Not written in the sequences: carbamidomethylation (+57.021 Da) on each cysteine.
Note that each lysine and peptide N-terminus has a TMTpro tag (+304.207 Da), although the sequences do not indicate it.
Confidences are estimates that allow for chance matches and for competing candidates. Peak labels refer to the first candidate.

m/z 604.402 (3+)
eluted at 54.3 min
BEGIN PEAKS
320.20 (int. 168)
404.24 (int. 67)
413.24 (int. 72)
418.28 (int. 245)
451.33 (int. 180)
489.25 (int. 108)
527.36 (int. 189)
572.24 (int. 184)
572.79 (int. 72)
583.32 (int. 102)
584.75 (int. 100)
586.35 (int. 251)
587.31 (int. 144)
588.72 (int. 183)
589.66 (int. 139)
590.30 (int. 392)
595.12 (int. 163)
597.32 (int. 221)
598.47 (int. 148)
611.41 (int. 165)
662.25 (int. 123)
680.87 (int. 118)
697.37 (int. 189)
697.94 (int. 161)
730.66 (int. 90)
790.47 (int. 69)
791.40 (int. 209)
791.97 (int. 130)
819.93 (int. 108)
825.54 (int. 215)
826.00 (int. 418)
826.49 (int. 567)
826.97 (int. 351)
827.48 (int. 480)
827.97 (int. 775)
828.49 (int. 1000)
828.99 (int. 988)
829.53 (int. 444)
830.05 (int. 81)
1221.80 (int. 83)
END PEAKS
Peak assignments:
ion	m/z
b3	590.30
b1	418.28
y4^2	527.36
y8^2	697.37
b3-18	572.24
y1	451.33
y6^2	611.41
y7^2	662.25
b8^2	680.87
b2	489.25
y6	1221.80
Assignment: LATPAGLKK
Match probability: 99%
Mods: only the fixed ones
Theoretical neutral mass: 1810.1862 Da
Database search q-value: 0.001
Measured neutral mass: 1810.184 Da
Residues the ladder does not order: P4-A5, G6-K8

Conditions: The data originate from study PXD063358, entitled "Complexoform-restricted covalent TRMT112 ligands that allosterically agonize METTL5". Species of origin: Homo sapiens. Conditions of this sample: strain: Ramos; material: cells; extract: streptavidin enrichment of probe-labelled proteins (protein-directed ABPP); method: TMT multiplex, MS3, Orbitrap; multiplexed conditions: DMSO or competitors FWG-1A, FWG-1B, FWG-2A, FWG-2B (50 µM, 3 h) followed by alkyne probes FWG-3A, FWG-3B, FWG-4A, FWG-4B (10 µM, 1 h); fraction: 01. Proteolytic enzyme: trypsin. The experiment used CID for fragmentation. Fragment masses are of low resolution, good to about 0.5 m/z.